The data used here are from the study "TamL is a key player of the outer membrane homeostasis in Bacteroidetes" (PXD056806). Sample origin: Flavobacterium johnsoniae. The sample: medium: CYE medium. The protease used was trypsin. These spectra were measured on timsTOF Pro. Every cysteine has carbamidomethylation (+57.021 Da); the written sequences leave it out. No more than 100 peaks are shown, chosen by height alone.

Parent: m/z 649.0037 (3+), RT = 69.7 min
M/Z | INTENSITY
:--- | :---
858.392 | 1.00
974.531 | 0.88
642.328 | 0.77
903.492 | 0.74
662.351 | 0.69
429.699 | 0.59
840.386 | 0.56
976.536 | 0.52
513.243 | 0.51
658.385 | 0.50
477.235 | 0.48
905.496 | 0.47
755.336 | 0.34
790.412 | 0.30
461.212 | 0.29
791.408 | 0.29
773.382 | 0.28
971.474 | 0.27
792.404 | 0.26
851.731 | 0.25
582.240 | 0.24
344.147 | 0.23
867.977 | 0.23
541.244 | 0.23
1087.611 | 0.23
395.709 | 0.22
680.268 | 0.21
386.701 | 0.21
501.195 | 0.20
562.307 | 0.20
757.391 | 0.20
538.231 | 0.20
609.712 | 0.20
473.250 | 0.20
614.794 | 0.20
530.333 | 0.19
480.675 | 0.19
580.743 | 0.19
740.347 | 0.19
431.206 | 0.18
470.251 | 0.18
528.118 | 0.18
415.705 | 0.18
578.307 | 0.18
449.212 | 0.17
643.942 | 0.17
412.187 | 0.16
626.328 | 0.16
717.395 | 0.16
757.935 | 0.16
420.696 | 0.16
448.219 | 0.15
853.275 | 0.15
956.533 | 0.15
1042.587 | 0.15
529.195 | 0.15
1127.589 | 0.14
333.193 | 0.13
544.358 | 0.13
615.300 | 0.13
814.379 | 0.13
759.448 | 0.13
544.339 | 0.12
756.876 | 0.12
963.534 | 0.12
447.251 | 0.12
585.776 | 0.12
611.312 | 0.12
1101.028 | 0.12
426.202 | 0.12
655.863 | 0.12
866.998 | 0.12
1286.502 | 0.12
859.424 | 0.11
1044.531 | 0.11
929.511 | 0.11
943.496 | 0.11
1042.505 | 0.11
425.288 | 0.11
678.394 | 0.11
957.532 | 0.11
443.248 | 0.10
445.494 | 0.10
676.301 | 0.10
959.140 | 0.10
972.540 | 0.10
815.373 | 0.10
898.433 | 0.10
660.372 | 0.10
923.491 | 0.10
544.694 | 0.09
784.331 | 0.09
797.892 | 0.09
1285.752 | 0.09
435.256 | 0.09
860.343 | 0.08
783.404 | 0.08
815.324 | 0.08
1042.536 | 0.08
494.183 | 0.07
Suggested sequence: REELNDTIALQTIDWK, 99%
Modifications: none
Elemental formula: C85H137N23O29
Explained intensity: 42%
Protein's organism: Flavobacterium johnsoniae
Observed mass: 1943.989 Da
Order not shown by the fragments: R1-N5, D6-T7, T12-I13, W15-K16
Explained peaks:
m/z 333.19: y2
m/z 386.70: y6-H2O++
m/z 395.71: y6++
m/z 420.70: b7-H2O++
m/z 429.70: b7++
m/z 443.25: y7-H2O++
m/z 448.22: y3
m/z 477.24: b8-H2O++
m/z 513.24: b9-NH3++
m/z 578.31: b10++
m/z 642.33: b5
m/z 662.35: y5
m/z 757.39: y13-NH3++
m/z 773.38: y6-NH3
m/z 790.41: y6
m/z 797.89: b14-H2O++
m/z 840.39: b7-H2O
m/z 858.39: b7
m/z 903.49: y7
m/z 956.53: y8-H2O
m/z 957.53: y8-H2O 13C
m/z 971.47: b8
m/z 974.53: y8
m/z 1042.51: b9
m/z 1087.61: y9